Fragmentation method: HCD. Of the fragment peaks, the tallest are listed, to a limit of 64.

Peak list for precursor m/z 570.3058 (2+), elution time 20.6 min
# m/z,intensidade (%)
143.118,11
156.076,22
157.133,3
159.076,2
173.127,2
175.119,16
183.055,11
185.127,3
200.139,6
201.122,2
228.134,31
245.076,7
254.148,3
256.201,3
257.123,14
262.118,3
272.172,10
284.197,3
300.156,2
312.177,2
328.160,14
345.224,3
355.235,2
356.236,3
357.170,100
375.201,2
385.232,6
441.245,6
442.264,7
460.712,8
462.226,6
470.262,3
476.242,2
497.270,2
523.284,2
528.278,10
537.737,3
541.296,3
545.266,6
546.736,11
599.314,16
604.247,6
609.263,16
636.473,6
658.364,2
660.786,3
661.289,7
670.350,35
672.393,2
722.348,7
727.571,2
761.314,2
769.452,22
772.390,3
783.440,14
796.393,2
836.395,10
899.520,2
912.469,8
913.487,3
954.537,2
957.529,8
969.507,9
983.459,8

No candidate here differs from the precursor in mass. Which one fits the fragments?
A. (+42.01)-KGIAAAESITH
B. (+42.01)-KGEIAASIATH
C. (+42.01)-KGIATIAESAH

Candidate B, (+42.01)-KGEIAASIATH. Number of matched b and y ions: 5 for A, 15 for B and 5 for C.

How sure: 95%
What each peak is:
143.118: a1
156.076: y1
157.133: internal IA-CO
173.127: internal SI-CO
185.127: internal IA
200.139: a2
201.122: internal SI
228.134: b2
257.123: y2
300.156: y6²⁺
328.160: y3
357.170: b3
441.245: y4
442.264: a4
470.262: b4
476.242: y10-H2O²⁺
523.284: b5-H2O
528.278: y5
541.296: b5
599.314: y6
670.350: y7
783.440: y8
912.469: y9
969.507: y10
Further peaks fit a co-eluting peptide: SAFNIM(+15.99)SAER/2 at m/z 571.27, with b2 159.076, y1 175.119, y3 375.201, y4 462.226, y5 609.263, y6 722.348, y7 836.395, y8 983.459